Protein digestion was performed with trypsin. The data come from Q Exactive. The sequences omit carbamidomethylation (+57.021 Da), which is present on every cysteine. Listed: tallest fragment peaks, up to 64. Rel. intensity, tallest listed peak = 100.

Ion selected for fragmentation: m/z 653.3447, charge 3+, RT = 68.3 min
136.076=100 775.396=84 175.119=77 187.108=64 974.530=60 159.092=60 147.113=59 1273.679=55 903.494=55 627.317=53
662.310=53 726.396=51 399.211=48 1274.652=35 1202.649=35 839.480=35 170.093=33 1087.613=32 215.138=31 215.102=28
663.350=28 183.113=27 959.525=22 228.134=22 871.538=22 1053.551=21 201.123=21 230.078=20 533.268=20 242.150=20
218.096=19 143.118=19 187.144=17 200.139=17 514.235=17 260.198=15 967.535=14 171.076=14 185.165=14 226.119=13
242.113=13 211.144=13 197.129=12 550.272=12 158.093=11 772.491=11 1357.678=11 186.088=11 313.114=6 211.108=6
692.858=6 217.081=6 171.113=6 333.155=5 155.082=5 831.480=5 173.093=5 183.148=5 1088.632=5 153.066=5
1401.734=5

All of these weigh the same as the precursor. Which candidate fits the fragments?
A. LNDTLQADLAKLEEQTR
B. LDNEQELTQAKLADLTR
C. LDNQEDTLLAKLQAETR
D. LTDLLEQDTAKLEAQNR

Answer: A, LNDTLQADLAKLEEQTR. Matching the b and y ions to the spectrum gives 11 for A, 1 for B, 1 for C and 2 for D.

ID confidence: 99%
Explained peaks:
158.093  y1-NH3
175.119  y1
200.139  a2
211.108  b2-NH3
228.134  b2
533.268  y4
662.310  y5
692.858  y12-NH3²⁺
775.396  y6
903.494  y7
974.530  y8
1087.613  y9
1202.649  y10
1273.679  y11
1401.734  y12